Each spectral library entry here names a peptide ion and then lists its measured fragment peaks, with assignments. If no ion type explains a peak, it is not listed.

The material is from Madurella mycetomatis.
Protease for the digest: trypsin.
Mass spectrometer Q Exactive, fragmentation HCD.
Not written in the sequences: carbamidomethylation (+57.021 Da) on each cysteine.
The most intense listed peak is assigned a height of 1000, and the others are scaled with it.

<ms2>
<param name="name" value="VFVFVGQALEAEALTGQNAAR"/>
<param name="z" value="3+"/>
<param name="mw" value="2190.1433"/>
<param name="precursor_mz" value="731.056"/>
<mz>717.3626 247.1432 616.3153 219.1490 830.4423 1101.5619 346.2109 901.4855 175.1185 186.0874 1030.5198 257.1243 201.0867 493.2811 185.1288 243.1339 465.2868 848.4608 157.1334 431.2362 394.2117 1230.6061 414.2116 883.4648 246.1557 173.0921</mz>
<intensity>1000 825 810 668 434 279 245 234 217 215 177 164 148 144 130 127 116 114 107 91 86 86 78 72 72 70</intensity>
<label>"y7" "b2" "y6" "a2" "y8" "y11" "b3" "y9" "y1" "GQ internal" "y10" "GQA internal" "EA internal" "b4" "AL internal" "LE internal" "a4" "b8" "AL-28 internal" "y4" "FVF internal" "y12" "y4-17" "y9-18" "y2" "EA-28 internal"</label>
</ms2>
Probability: 0.99